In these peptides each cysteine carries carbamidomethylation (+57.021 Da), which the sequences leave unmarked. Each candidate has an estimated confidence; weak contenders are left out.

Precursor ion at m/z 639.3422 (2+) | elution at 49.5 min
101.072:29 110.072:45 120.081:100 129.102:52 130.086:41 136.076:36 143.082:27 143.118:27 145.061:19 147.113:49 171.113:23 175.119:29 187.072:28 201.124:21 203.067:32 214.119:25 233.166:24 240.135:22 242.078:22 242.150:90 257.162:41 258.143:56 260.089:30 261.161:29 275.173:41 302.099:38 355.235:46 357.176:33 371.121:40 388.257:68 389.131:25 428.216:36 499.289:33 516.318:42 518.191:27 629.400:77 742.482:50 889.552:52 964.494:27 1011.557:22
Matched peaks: Imm-Q = 101.072; Imm-F = 120.081; y1-H2O = 129.102; y1-NH3 = 130.086; y1 = 147.113; internal GE = 187.072; b2 = 203.067; internal FL-CO = 233.166; b3-H2O = 242.078; internal LQ = 242.150; y2-H2O = 257.162; y2-NH3 = 258.143; b3 = 260.089; internal FL = 261.161; y2 = 275.173; internal N(deam)GE = 302.099; internal LLQ = 355.235; b4-H2O = 371.121; y3 = 388.257; b4 = 389.131; y4-NH3 = 499.289; y4 = 516.318; b5-H2O = 518.191; y5 = 629.400; y6 = 742.482; y7 = 889.552
Best candidate: SN(deam)GEFLLQIQK
Estimated confidence: high, 99%
Matched intensity: 75%; Organism: Streptomyces peucetius; Measured neutral mass: 1276.670 Da; Residues the ladder does not order: S1-N2

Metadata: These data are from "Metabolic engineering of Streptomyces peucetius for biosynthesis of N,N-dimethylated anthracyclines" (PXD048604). Organism of origin: Streptomyces peucetius subsp. caesius. Biomass lysed in SDS buffer, chloroform-methanol precipitation, RapiGest, DTT/iodoacetamide, trypsin digestion, StageTip C18 desalting; nanoLC (HSS T3 C18) on Q Exactive HF, positive DDA, MaxQuant LFQ. enzyme=trypsin. Spectra from Q Exactive HF, fragmentation method HCD.